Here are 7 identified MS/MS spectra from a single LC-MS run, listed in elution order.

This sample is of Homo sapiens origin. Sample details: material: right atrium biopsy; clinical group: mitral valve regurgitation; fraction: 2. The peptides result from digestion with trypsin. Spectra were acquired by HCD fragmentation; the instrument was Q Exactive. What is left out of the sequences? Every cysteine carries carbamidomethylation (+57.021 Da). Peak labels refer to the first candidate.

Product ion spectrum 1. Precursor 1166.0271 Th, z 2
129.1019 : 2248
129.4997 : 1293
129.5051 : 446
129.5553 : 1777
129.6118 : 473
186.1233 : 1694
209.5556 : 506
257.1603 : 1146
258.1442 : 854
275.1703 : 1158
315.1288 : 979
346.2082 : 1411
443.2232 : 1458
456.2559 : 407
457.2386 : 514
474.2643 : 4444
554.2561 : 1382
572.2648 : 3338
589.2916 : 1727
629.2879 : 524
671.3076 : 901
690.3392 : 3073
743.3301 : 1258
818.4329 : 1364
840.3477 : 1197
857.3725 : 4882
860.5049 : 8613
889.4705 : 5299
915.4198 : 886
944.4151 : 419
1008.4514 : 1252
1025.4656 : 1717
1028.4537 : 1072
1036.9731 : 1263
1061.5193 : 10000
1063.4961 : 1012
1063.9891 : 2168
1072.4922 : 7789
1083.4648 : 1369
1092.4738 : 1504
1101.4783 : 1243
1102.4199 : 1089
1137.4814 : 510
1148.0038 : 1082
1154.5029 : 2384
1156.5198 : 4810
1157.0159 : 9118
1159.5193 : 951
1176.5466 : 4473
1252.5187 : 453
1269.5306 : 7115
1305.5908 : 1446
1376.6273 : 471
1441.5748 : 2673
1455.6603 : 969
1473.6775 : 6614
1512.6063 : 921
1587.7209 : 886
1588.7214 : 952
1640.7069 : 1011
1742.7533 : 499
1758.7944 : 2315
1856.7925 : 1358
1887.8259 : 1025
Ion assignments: 275.17 is y2, 346.21 is y3, 474.26 is y4, 589.29 is y5, 690.34 is y6, 818.43 is y7, 889.47 is y8, 1061.52 is y10, 1176.55 is y11, 1305.59 is y12, 1376.63 is y13, 1473.68 is y14, 1587.72 is y15, 1758.79 is y17, 1887.83 is y18, 944.42 is y18 2+, 1036.97 is y20 2+, 1072.49 is y21 2+, 315.13 is b4, 443.22 is b5, 572.26 is b6, 629.29 is b7, 743.33 is b8, 857.37 is b9, 1025.47 is b11, 1154.50 is b12, 1269.53 is b13, 1441.57 is b15, 1512.61 is b16, 1640.71 is b17, 1856.79 is b19, 1092.47 is b22 2+, 129.10 is y1-H2O, 257.16 is y2-H2O, 258.14 is y2-NH3, 456.26 is y4-H2O, 457.24 is y4-NH3, 1159.52 is y11-NH3, 1455.66 is y14-H2O, 1063.50 is y21-H2O 2+, 1063.99 is y21-NH3 2+, 554.26 is b6-H2O, 840.35 is b9-NH3, 1137.48 is b12-NH3, 1083.46 is b22-H2O 2+, 1156.52 is parent-H2O 2+, 1157.02 is parent-NH3 2+, 186.12 is GK internal, 1588.72 is y15 M+1
Proposed peptide: ADAGKEGNNPAEN[Deamidated]GDAKTDQAQK with an M+1 precursor
Probability: 90%
PTMs: deamidation on N13; Share of listed intensity explained: 84%

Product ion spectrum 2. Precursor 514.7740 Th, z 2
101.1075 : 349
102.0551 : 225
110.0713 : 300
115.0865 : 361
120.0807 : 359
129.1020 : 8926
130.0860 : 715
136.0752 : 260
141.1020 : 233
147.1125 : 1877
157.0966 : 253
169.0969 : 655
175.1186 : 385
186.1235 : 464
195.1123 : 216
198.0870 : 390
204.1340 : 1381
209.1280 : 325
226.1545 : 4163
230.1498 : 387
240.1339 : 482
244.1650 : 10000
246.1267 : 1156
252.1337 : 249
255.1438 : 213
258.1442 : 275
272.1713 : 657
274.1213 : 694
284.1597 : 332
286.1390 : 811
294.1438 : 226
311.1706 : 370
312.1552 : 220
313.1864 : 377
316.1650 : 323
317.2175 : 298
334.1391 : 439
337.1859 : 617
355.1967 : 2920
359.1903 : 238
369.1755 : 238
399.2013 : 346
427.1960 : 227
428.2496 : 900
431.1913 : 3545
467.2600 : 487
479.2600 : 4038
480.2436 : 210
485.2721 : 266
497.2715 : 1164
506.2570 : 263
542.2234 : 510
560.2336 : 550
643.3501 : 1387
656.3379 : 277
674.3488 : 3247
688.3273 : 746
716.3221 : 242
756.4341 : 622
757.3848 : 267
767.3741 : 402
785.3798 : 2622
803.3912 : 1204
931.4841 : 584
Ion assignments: 147.11 is y1, 244.17 is y2, 359.19 is y3, 506.26 is y4, 674.35 is y6, 803.39 is y7, 931.48 is y8, 226.15 is b2, 355.20 is b3, 785.38 is b7, 129.10 is y1-H2O, 130.09 is y1-NH3, 656.34 is y6-H2O, 209.13 is b2-NH3, 337.19 is b3-H2O, 767.37 is b7-H2O, 757.38 is a7, 141.10 is PA-CO internal, 169.10 is PA internal, 230.15 is KE-CO internal, 240.13 is KE-H2O internal, 258.14 is KE internal, 316.17 is PAF internal, 334.14 is AFD internal, 431.19 is PAFD internal, 101.11 is imm K, 102.06 is imm E, 120.08 is imm F
Proposed peptide: PKEPAFDPK
Probability: 99%
PTMs: none; Precursor error: -0.4 ppm; Share of listed intensity explained: 68%; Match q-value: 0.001; Cleavage: one end was not made by the enzyme

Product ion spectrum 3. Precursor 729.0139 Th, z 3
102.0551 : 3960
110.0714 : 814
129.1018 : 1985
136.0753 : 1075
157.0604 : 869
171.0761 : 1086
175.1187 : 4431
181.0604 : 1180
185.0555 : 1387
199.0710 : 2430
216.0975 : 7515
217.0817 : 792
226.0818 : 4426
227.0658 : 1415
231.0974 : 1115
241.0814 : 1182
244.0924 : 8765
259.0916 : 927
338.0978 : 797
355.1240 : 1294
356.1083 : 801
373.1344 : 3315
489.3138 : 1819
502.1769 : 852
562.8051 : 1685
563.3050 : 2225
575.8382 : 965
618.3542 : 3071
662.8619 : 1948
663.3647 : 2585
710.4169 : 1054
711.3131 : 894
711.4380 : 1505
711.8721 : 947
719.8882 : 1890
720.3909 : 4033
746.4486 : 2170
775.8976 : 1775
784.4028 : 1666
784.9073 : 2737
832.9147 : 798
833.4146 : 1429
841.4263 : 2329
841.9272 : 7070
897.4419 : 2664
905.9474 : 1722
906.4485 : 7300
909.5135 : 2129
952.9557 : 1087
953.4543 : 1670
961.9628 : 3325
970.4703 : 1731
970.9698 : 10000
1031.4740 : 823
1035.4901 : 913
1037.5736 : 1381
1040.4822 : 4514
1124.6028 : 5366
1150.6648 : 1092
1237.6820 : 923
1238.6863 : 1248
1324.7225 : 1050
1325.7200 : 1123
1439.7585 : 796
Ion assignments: 175.12 is y1, 489.31 is y4, 618.35 is y5, 746.45 is y6, 909.51 is y7, 1037.57 is y8, 1124.60 is y9, 562.81 is y9 2+, 1237.68 is y10, 1324.72 is y11, 662.86 is y11 2+, 719.89 is y12 2+, 784.40 is y13 2+, 841.43 is y14 2+, 905.95 is y15 2+, 970.47 is y16 2+, 244.09 is b2, 373.13 is b3, 502.18 is b4, 775.90 is y13-NH3 2+, 832.91 is y14-NH3 2+, 897.44 is y15-NH3 2+, 961.96 is y16-NH3 2+, 226.08 is b2-H2O, 227.07 is b2-NH3, 355.12 is b3-H2O, 356.11 is b3-NH3, 216.10 is a2, 199.07 is ES-H2O internal, 217.08 is ES internal, 231.10 is EE-CO internal, 241.08 is EE-H2O internal, 259.09 is EE internal, 102.06 is imm E, 136.08 is imm Y, 563.31 is y9 2+ M+1, 663.36 is y11 2+ M+1, 720.39 is y12 2+ M+1, 784.91 is y13 2+ M+1, 833.41 is y14-NH3 2+ M+1, 841.93 is y14 2+ M+1, 906.45 is y15 2+ M+1, 970.97 is y16 2+ M+1, 1238.69 is y10 M+1, 1325.72 is y11 M+1
Proposed peptide: NEEENENSISQYKESVKR with an M+2 precursor
Probability: 99%
PTMs: none; Share of listed intensity explained: 84%; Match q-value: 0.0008

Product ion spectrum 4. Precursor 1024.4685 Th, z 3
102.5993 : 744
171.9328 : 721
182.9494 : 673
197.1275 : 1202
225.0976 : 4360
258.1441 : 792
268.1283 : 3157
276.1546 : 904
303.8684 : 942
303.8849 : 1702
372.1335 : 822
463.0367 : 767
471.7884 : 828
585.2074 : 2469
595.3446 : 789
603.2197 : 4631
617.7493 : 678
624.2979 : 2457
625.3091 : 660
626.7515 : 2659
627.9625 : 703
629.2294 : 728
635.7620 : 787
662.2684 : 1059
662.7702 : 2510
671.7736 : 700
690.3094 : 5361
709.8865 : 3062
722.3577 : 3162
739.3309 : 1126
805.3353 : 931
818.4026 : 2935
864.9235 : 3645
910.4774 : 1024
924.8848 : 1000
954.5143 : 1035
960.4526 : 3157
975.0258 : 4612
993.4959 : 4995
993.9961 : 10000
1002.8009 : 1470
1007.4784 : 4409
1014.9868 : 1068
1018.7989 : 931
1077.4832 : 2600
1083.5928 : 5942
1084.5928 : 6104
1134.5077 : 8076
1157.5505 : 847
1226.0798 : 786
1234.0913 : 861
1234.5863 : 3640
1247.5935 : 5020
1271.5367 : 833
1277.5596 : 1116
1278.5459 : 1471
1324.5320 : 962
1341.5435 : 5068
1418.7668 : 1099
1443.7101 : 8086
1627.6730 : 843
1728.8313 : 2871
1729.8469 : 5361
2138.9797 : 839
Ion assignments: 276.15 is y2, 690.31 is y6, 818.40 is y7, 1077.48 is y10, 1134.51 is y11, 1247.59 is y12, 624.30 is y12 2+, 1443.71 is y14, 722.36 is y14 2+, 1728.83 is y17, 864.92 is y17 2+, 1234.09 is y26 2+, 225.10 is b2, 372.13 is b3, 603.22 is b6, 635.76 is b14 2+, 1341.54 is b15, 258.14 is y2-H2O, 585.21 is b6-H2O, 626.75 is b14-H2O 2+, 662.27 is b15-H2O 2+, 805.34 is b18-NH3 2+, 197.13 is PV internal, 595.34 is PSTPVI internal, 662.77 is b15-H2O 2+ M+1, 1234.59 is y26 2+ M+1, 1729.85 is y17 M+1
Proposed peptide: SHM[Oxidation]SGSPGPGGSNTAPSTPVIGGSDKPGMEEK with an M+2 precursor
Probability: 90%
PTMs: oxidation on M3; Share of listed intensity explained: 54%; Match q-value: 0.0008

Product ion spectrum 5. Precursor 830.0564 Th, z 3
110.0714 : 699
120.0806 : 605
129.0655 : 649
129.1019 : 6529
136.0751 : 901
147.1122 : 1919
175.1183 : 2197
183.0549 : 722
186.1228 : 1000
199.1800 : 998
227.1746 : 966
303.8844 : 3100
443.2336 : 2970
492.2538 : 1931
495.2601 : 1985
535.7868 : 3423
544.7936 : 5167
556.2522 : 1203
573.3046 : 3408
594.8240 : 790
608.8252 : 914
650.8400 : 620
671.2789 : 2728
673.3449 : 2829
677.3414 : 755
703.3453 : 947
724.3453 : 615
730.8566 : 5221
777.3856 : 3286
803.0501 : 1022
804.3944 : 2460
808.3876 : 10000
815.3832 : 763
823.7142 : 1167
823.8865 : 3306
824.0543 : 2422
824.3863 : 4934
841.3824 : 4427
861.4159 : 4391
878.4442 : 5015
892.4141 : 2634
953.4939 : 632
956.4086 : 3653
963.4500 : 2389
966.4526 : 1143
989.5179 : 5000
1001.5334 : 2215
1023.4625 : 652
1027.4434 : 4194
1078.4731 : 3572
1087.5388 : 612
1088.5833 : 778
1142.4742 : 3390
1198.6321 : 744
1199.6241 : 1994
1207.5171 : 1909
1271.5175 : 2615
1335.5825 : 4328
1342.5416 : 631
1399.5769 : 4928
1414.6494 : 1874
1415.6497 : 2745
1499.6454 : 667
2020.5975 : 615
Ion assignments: 175.12 is y1, 556.25 is y4, 671.28 is y5, 841.38 is y7, 956.41 is y8, 1027.44 is y9, 1142.47 is y10, 1271.52 is y11, 1342.54 is y12, 1399.58 is y13, 443.23 is b5, 703.35 is b7, 804.39 is b8, 861.42 is b9, 989.52 is b10, 495.26 is b10 2+, 1088.58 is b11, 544.79 is b11 2+, 573.30 is b12 2+, 608.83 is b13 2+, 673.34 is b14 2+, 730.86 is b15 2+, 823.89 is b17 2+, 966.45 is b20 2+, 492.25 is y4-CH4SO, 777.39 is y7-CH4SO, 892.41 is y8-CH4SO, 963.45 is y9-CH4SO, 1078.47 is y10-CH4SO, 1207.52 is y11-CH4SO, 1335.58 is y13-CH4SO, 535.79 is b11-H2O 2+, 1198.63 is b13-H2O, 1199.62 is b13-NH3, 815.38 is b17-NH3 2+, 808.39 is parent-CH4SO 3+, 823.71 is parent-H2O 3+, 129.07 is GA internal, 186.12 is GK internal, 136.08 is imm Y, 824.05 is parent-H2O 3+ M+1, 824.39 is parent-H2O 3+ M+2
Proposed peptide: GTGARPYTGKVGAEDADGIDM[Oxidation]AYR with an M+1 precursor
Probability: 99%
PTMs: oxidation on M21; Share of listed intensity explained: 78%; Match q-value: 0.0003

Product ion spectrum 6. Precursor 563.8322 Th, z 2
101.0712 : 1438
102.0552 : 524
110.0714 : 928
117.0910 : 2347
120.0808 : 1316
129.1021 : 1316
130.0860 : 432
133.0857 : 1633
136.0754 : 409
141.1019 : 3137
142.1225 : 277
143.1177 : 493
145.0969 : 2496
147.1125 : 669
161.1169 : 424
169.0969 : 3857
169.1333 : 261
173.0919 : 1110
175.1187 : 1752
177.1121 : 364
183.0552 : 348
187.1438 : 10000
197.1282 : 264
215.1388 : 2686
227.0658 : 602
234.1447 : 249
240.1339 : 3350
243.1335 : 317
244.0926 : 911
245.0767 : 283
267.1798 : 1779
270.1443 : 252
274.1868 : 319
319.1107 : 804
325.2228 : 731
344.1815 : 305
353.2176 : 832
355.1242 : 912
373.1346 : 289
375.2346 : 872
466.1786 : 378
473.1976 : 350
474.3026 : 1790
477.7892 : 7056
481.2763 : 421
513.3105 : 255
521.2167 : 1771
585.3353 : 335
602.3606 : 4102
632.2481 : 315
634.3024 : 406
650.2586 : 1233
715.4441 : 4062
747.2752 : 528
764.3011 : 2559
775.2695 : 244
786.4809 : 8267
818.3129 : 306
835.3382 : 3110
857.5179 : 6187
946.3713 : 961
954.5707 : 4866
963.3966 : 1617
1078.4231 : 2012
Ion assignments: 175.12 is y1, 274.19 is y2, 375.23 is y3, 474.30 is y4, 602.36 is y5, 715.44 is y6, 786.48 is y7, 857.52 is y8, 954.57 is y9, 477.79 is y9 2+, 513.31 is y10 2+, 173.09 is b2, 270.14 is b3, 585.34 is y5-NH3, 145.10 is a2, 141.10 is AP-CO internal, 169.10 is AP internal, 240.13 is APA internal, 353.22 is PAAL internal, 481.28 is PAALQ internal, 101.07 is imm Q
Proposed peptide: TAPAALQVTVR
Probability: 99%
PTMs: none; Precursor error: -0.7 ppm; Share of listed intensity explained: 54%; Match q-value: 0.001; Cleavage: one end was not made by the enzyme

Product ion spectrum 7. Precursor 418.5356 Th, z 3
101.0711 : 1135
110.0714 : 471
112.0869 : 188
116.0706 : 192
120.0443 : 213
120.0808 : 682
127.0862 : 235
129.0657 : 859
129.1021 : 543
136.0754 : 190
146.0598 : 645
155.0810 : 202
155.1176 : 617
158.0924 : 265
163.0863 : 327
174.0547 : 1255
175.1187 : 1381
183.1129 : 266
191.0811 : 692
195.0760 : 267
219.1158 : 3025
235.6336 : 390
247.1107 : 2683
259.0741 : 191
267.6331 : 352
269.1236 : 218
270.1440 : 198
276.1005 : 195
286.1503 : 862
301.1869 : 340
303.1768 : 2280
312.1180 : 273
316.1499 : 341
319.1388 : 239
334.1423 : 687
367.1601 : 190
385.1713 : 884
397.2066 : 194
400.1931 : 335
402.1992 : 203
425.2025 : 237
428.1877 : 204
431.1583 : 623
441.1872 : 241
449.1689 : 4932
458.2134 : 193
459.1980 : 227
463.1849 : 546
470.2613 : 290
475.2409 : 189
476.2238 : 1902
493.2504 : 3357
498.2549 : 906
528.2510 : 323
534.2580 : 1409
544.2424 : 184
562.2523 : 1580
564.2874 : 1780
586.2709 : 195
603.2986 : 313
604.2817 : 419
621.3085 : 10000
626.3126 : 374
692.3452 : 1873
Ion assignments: 175.12 is y1, 303.18 is y2, 493.25 is y3, 564.29 is y4, 621.31 is y5, 692.35 is y6, 247.11 is b2, 334.14 is b3, 449.17 is b4, 562.25 is b5, 158.09 is y1-NH3, 286.15 is y2-NH3, 475.24 is y3-H2O, 476.22 is y3-NH3, 604.28 is y5-NH3, 183.11 is b2-CH4SO, 270.14 is b3-CH4SO, 385.17 is b4-CH4SO, 431.16 is b4-H2O, 498.25 is b5-CH4SO, 544.24 is b5-H2O, 626.31 is b7-CH4SO, 219.12 is a2, 534.26 is a5, 129.07 is AG internal, 316.15 is SDI internal, 319.14 is W[Trp->Kynurenin]Q internal, 101.07 is imm Q, 112.09 is imm R-NH3
Proposed peptide: M[Oxidation]VSDIAGAW[Trp->Kynurenin]QR
Probability: 90%
PTMs: oxidation on M1 and oxidation to kynurenine on W9; Precursor error: -1.6 ppm; Share of listed intensity explained: 79%; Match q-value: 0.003